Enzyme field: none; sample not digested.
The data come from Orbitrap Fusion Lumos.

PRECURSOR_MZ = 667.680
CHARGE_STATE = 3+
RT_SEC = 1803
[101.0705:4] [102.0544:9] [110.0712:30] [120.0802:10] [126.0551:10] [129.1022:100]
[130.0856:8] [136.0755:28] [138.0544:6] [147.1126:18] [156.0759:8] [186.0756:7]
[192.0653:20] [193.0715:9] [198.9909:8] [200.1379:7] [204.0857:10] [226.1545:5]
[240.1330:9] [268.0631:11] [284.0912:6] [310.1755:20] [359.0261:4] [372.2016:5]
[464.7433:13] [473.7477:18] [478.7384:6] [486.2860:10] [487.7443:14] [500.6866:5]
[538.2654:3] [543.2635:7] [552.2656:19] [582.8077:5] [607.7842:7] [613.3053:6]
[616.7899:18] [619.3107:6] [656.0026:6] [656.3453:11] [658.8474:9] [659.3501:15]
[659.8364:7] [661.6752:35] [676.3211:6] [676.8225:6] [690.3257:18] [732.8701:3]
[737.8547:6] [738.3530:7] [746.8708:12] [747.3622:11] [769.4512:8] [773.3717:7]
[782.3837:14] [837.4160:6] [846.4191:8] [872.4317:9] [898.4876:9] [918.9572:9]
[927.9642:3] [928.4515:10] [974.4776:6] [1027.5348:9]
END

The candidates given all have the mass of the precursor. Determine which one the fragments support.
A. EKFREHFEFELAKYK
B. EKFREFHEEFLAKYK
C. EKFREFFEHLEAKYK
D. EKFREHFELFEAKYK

B

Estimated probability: 99%
Peak identities: {"102.0544": "a1", "110.0712": "immonium H", "120.0802": "immonium F", "129.1022": "y1-H2O", "130.0856": "y1-NH3", "136.0755": "immonium Y", "147.1126": "y1", "200.1379": "AK internal", "240.1330": "b2-H2O", "310.1755": "y2", "478.7384": "b7-H2O²⁺", "487.7443": "b7²⁺", "543.2635": "b8-H2O²⁺", "552.2656": "b8²⁺", "582.8077": "y9²⁺", "607.7842": "b9-H2O²⁺", "616.7899": "b9²⁺", "656.3453": "y10²⁺", "661.6752": "prec-H2O³⁺", "690.3257": "b10²⁺", "737.8547": "b11-H2O²⁺", "738.3530": "b11-NH3²⁺", "746.8708": "b11²⁺", "769.4512": "y6", "773.3717": "b12-H2O²⁺", "782.3837": "b12²⁺", "837.4160": "b6", "846.4191": "b13²⁺", "872.4317": "y13²⁺", "898.4876": "y7", "918.9572": "b14-H2O²⁺", "927.9642": "b14²⁺", "974.4776": "b7", "1027.5348": "y8"}